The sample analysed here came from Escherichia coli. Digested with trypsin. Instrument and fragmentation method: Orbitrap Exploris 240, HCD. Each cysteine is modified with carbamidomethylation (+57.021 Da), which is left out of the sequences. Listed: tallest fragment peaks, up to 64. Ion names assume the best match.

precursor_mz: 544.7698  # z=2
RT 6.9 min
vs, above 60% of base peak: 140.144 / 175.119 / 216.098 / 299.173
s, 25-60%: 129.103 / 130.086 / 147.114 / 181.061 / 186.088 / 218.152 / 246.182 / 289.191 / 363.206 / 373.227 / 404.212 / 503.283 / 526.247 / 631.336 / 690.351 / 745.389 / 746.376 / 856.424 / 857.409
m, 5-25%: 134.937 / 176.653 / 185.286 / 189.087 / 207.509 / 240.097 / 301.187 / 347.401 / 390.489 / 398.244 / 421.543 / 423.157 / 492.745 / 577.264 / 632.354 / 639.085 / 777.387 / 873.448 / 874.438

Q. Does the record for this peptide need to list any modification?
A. No.

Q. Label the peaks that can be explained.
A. 216.098: b2; 404.212: y4; 129.103: y1-H2O; 856.424: y9-NH3; 147.114: y1; 503.283: y5; 745.389: y8; 631.336: y7; 289.191: y3; 218.152: y2; 130.086: y1-NH3; 492.745: y10-NH3^2+; 873.448: y9

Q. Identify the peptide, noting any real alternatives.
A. SQQNGAVDAAK (99%)

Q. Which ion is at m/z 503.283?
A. At m/z 503.283: y5, corresponding to the last 5 residues (VDAAK), charge 1+.

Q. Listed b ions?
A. b2.

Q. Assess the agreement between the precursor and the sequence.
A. Calculated m/z 544.7702 implies an error of -0.7 ppm.